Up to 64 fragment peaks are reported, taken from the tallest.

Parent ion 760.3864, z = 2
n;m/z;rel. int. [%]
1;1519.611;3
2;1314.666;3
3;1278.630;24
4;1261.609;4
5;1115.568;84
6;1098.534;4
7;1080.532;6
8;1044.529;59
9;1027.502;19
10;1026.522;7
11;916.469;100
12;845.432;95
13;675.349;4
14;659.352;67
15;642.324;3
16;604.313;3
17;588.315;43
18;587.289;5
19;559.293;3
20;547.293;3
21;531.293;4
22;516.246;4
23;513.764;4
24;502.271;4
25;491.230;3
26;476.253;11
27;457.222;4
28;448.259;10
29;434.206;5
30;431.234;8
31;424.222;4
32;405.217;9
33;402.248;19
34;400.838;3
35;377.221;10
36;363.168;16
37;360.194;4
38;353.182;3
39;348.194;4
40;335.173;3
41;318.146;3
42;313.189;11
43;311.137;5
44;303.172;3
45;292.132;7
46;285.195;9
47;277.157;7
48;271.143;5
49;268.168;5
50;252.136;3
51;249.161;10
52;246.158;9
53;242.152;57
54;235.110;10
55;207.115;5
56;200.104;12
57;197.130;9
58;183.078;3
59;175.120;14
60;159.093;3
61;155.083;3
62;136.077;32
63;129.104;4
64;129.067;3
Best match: GALYAQAWAGEGVAR
Reliability: 99%
Formula: C68H102N20O20 | Precursor mass error: +0.2 ppm | Cleavages seen: 12 of 14 | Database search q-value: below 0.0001 | Source protein: Brahma-associated protein of 60 kDa isoform X1 (LOC113508807, A0A7E5X4V9) | Measured neutral mass: 1518.758 Da | Order taken from the database: G1-A2, G12-V13
Explained peaks: [(175.120, "y1"), (246.158, "y2"), (402.248, "y4"), (531.293, "y5"), (588.315, "y6"), (659.352, "y7"), (845.432, "y8"), (916.469, "y9"), (1044.529, "y10"), (1115.568, "y11"), (1278.630, "y12"), (129.067, "b2"), (242.152, "b3"), (405.217, "b4"), (476.253, "b5"), (604.313, "b6"), (675.349, "b7"), (642.324, "y7-NH3"), (1026.522, "y10-H2O"), (1027.502, "y10-NH3"), (513.764, "y10-H2O++"), (1098.534, "y11-NH3"), (1261.609, "y12-NH3"), (587.289, "b6-NH3"), (377.221, "a4"), (448.259, "a5"), (200.104, "int. AQ"), (207.115, "int. YA-CO"), (235.110, "int. YA"), (249.161, "int. LY-CO"), (271.143, "int. AQA"), (277.157, "int. LY"), (348.194, "int. ALY"), (363.168, "int. YAQ"), (434.206, "int. YAQA"), (457.222, "int. AQAW"), (136.077, "imm(Y)"), (159.093, "imm(W)")]

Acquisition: organism=Trichoplusia ni. Complexes overexpressed in High Five cells, purified by HisTrap and size-exclusion chromatography; in-solution urea denaturation, DTT/IAA, digestion with trypsin, LysC or AspN (semi-specific N-terminal search); Orbitrap Exploris 480. Proteolysis: trypsin. Instrument and fragmentation method: Orbitrap Exploris 480, HCD.